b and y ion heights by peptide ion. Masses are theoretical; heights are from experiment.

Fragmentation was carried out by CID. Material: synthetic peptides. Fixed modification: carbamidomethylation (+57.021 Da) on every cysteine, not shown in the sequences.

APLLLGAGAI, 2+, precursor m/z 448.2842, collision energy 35
132.1019 7 y1
169.0972 1 b2
203.1390 1 y2
260.1605 4 y3
282.1812 2 b3
331.1976 1 y4
388.2191 74 y5
395.2653 27 b4
501.3031 32 y6
508.3493 100 b5
565.3708 1 b6
614.3872 3 y7
636.4079 14 b7
693.4294 5 b8
727.4713 1 y8
764.4665 63 b9

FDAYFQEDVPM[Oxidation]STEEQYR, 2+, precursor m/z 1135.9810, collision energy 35
334.1397 1 b3
338.1823 1 y2
466.2408 1 y3
497.2031 1 b4
595.2834 3 y4
628.2848 1 y10^2+
644.2715 2 b5
724.3260 4 y5
750.3196 1 y12^2+
772.3301 2 b6
814.3489 1 y13^2+
825.3737 3 y6
887.8831 3 y14^2+
901.3727 3 b7
912.4058 5 y7
969.4147 4 y15^2+
1004.9333 1 y16^2+
1016.3996 7 b8
1059.4412 2 y8
1062.4468 1 y17^2+
1115.4680 39 b9
1156.4939 100 y9
1212.5208 1 b10
1255.5624 9 y10
1359.5562 2 b11
1370.5892 9 y11
1446.5883 1 b12
1499.6318 7 y12
1547.6359 1 b13
1627.6904 4 y13
1676.6785 1 b14
1774.7589 2 y14
1805.7211 1 b15
1933.7797 1 b16
1937.8221 1 y15

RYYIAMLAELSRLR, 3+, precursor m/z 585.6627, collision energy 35
175.1190 19 y1
222.6557 2 y3^2+
242.1212 13 b3^2+
266.1717 2 y4^2+
288.2030 44 y2
320.1717 4 b2
322.7137 29 y5^2+
334.1818 3 b5^2+
387.2350 12 y6^2+
422.7536 20 y7^2+
444.3041 11 y3
456.2440 27 b7^2+
479.2956 23 y8^2+
483.2350 16 b3
491.7626 14 b8^2+
531.3362 21 y4
544.8159 10 y9^2+
556.2839 19 b9^2+
580.3344 73 y10^2+
596.3191 7 b4
636.8765 13 y11^2+
644.4202 19 y5
656.3419 9 b11^2+
667.3562 44 b5
718.4081 47 y12^2+
734.3925 84 b12^2+
773.4628 25 y6
790.9345 63 b13^2+
798.3967 67 b6
799.9398 100 y13^2+
844.4999 11 y7
911.4808 24 b7
957.5840 9 y8
982.5179 13 b8
1088.6245 1 y9
1111.5604 20 b9
1159.6616 1 y10
1224.6445 1 b10
1311.6765 2 b11

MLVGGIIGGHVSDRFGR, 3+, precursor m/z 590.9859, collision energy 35
175.1190 1 y1
190.1080 1 y3^2+
232.1404 1 y2
245.1318 10 b2
268.1586 1 y4^2+
344.2002 4 b3
369.1881 1 y6^2+
379.2088 1 y3
401.2217 1 b4
458.2432 2 b5
468.2602 1 b10^2+
487.2518 2 y8^2+
515.7625 4 y9^2+
517.7944 2 b11^2+
535.3099 4 y4
544.2732 12 y10^2+
561.3104 2 b12^2+
571.3272 9 b6
600.8152 18 y11^2+
650.3369 2 y5
657.3573 7 y12^2+
684.4113 4 b7
685.8680 10 y13^2+
696.8745 2 b14^2+
714.3787 64 y14^2+
737.3689 1 y6
741.4327 2 b8
763.9130 100 y15^2+
770.4086 2 b15^2+
798.4542 1 b9
798.9194 1 b16^2+
820.4550 11 y16^2+
836.4373 1 y7
935.5131 3 b10
973.4962 1 y8
1030.5177 1 y9
1034.5815 1 b11
1087.5392 1 y10
1121.6135 1 b12
1236.6405 1 b13
1313.7073 1 y12
1370.7288 1 y13

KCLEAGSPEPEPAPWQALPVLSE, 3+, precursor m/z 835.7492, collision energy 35
235.0925 2 y2
266.1334 1 b4^2+
289.1329 1 b2
330.1627 2 b6^2+
348.1765 6 y3
402.2169 1 b3
422.2051 1 b8^2+
447.2449 1 y4
531.2595 2 b4
535.2527 2 b10^2+
544.2977 33 y5
599.7740 6 b11^2+
602.2966 2 b5
648.3005 2 b12^2+
657.3818 9 y6
659.3181 4 b6
683.8190 12 b13^2+
728.4189 10 y7
732.3454 5 b14^2+
746.3502 11 b7
825.3851 3 b15^2+
843.4029 2 b8
856.4775 2 y8
889.4143 11 b16^2+
924.9329 8 b17^2+
972.4455 32 b9
981.4749 100 b18^2+
1042.5568 3 y9
1069.4983 2 b10
1079.5355 53 b20^2+
1136.0775 98 b21^2+
1139.6095 13 y10
1179.5935 52 b22^2+
1198.5409 8 b11
1210.6466 1 y11
1295.5936 2 b12
1307.6995 4 y12
1366.6307 3 b13
1436.7421 1 y13
1463.6835 1 b14
1533.7948 1 y14
1649.7628 1 b15
1662.8374 1 y15
1759.8901 1 y16
1777.8214 1 b16
1903.9436 1 y18

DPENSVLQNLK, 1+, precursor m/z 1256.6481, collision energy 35
374.2398 1 y3
456.1725 1 b4
502.2984 2 y4
543.2045 1 b5
615.3824 5 y5
642.2729 2 b6
714.4509 1 y6
755.3570 3 b7
801.4828 2 y7
883.4156 3 b8
915.5258 7 y8
997.4585 3 b9
1044.5684 5 y9
1110.5426 8 b10
1141.6212 100 y10

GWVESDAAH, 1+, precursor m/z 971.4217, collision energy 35
298.1510 9 y3
343.1765 4 b3
413.1779 10 y4
472.2191 5 b4
500.2100 28 y5
559.2511 7 b5
629.2526 25 y6
674.2780 8 b6
728.3210 25 y7
745.3151 29 b7
816.3522 100 b8
914.4003 3 y8

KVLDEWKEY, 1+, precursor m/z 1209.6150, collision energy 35
341.2547 1 b3
439.2187 4 y3
456.2816 8 b4
585.3243 16 b5
625.2980 9 y4
754.3406 20 y5
771.4036 65 b6
869.3676 10 y6
899.4985 100 b7
982.4517 17 y7
1028.5411 96 b8
1081.5200 11 y8

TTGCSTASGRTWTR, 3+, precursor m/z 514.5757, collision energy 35
175.1190 3 y1
203.1026 6 b2
260.1241 1 b3
276.1666 1 y2
282.1505 1 y4^2+
360.2010 1 y5^2+
388.7117 1 y6^2+
420.1548 1 b4
432.2278 2 y7^2+
462.2459 1 y3
467.7463 3 y8^2+
490.2167 1 b10^2+
507.1868 1 b5
518.2701 1 y9^2+
540.7405 1 b11^2+
561.7861 9 y10^2+
563.2936 1 y4
608.2344 1 b6
633.7802 1 b12^2+
641.8015 9 y11^2+
670.3122 100 y12^2+
679.2715 1 b7
684.3041 1 b13^2+
719.3947 1 y5
720.8361 5 y13^2+
766.3036 1 b8
776.4162 1 y6
823.3251 1 b9
863.4482 1 y7
979.4261 1 b10
1122.5651 1 y10

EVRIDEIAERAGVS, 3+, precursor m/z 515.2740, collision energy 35
193.1133 1 b3^2+
205.1183 2 y2
229.1183 1 b2
245.1426 1 y5^2+
262.1397 1 y3
307.1689 1 b5^2+
309.6639 1 y6^2+
333.1768 3 y4
345.1825 11 y7^2+
371.6901 1 b6^2+
385.2194 1 b3
401.7245 3 y8^2+
428.2322 9 b7^2+
463.7507 17 b8^2+
466.2458 1 y9^2+
489.2780 5 y5
498.3035 1 b4
523.7593 1 y10^2+
528.2720 2 b9^2+
580.3013 1 y11^2+
606.3226 7 b10^2+
613.3304 1 b5
618.3206 19 y6
641.8411 8 b11^2+
658.3519 1 y12^2+
670.3519 13 b12^2+
689.3577 25 y7
707.8860 1 y13^2+
719.8860 100 b13^2+
742.3730 8 b6
802.4418 1 y8
855.4570 5 b7
926.4942 1 b8
931.4843 1 y9
1055.5367 1 b9